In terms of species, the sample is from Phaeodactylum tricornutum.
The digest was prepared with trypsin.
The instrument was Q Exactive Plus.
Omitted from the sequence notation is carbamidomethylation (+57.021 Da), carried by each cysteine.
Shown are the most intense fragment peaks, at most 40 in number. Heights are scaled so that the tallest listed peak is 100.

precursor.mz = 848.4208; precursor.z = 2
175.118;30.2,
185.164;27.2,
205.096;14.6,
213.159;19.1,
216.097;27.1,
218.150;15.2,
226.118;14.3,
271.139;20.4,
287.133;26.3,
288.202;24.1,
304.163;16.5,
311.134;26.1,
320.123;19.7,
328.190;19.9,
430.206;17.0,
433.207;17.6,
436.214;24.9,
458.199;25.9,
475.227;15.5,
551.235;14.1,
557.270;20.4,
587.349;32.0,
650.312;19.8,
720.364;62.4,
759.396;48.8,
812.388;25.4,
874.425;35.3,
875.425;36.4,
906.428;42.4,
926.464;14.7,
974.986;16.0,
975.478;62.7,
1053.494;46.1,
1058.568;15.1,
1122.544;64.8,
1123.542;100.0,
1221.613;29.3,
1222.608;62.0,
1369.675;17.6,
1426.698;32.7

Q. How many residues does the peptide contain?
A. 16 residues.

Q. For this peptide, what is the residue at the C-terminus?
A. It is arginine (R).

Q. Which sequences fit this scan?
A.
1) GNVGFVFTN(deam)GDLGEIR 98%

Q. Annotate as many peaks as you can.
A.
* 175.12 = y1
* 288.20 = y2
* 587.35 = y5
* 759.40 = y7
* 874.43 = y8
* 975.48 = y9
* 1122.54 = y10
* 1221.61 = y11
* 271.14 = b3
* 475.23 = b5
* 311.13 = b4-NH3
* 458.20 = b5-NH3
* 557.27 = b6-NH3
* 304.16 = internal VGF
* 875.43 = y8 isotope